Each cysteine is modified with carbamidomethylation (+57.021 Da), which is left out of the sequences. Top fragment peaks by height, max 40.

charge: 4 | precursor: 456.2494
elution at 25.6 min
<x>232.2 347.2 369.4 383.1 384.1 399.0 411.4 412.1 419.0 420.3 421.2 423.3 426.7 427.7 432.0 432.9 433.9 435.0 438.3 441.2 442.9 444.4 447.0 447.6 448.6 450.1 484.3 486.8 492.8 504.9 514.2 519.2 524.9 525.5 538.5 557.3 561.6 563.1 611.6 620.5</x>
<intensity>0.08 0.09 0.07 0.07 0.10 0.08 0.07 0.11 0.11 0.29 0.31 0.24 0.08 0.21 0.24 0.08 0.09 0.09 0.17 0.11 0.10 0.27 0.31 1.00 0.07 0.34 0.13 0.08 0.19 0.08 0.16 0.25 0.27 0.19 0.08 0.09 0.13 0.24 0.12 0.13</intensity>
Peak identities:
- 620.5: y12^2+
- 447.0: y13^3+
- 484.3: b4
- 347.2: y3 or b3
- 492.8: y14^3+ or b14^3+
Match: DK[Label:13C(6)]PHVNVGTIGHVDHGK[Label:13C(6)]
Confidence: confident
Other candidates: none in contention
Mods: a heavy SILAC label on K2 and a heavy SILAC label on K17; Molecular formula: C66[13C]12H124N26O24; Explained intensity: 12%; Bonds covered: 2 of 16; Species: Mus musculus; Residues the ladder does not order: D1-H4, N6-K17

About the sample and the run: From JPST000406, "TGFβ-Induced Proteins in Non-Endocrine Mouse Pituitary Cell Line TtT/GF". Species: Mus musculus. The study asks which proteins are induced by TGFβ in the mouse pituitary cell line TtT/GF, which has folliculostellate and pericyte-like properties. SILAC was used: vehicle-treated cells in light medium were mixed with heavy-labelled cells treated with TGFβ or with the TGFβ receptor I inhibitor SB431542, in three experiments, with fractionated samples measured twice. Enzyme used for proteolysis: trypsin. Acquisition was done on LTQ Orbitrap. MS2 resolution: low (0.5 m/z tolerance).